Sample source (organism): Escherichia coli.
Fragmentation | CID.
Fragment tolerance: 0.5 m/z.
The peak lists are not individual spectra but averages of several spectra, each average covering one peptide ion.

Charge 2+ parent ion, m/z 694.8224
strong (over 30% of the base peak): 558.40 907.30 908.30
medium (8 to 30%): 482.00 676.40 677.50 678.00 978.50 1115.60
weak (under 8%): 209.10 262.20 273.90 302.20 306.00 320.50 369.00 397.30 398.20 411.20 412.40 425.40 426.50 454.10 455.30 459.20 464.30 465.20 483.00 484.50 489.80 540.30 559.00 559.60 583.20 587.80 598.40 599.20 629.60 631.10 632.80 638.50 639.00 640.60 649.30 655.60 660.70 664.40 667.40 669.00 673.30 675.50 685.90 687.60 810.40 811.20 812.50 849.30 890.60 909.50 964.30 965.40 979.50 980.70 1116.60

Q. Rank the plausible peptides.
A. LC[+57.0215]HAPGNVDYSR 99%

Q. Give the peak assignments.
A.
262.20 y(2)
411.20 b(3)
412.40 b(3) 13C
482.00 b(4)
483.00 b(4) 13C
489.80 y(9)++
540.30 y(4)
558.40 y(10)++
638.50 y(11)++
685.90 p-H2O++
810.40 y(7)
849.30 b(8)
907.30 y(8)
908.30 y(8) 13C
964.30 b(9)
965.40 b(9) 13C
978.50 y(9)
979.50 y(9) 13C
1115.60 y(10)
1116.60 y(10) 13C

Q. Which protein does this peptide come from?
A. Ribulokinase (araB, P08204), residues 134 to 145.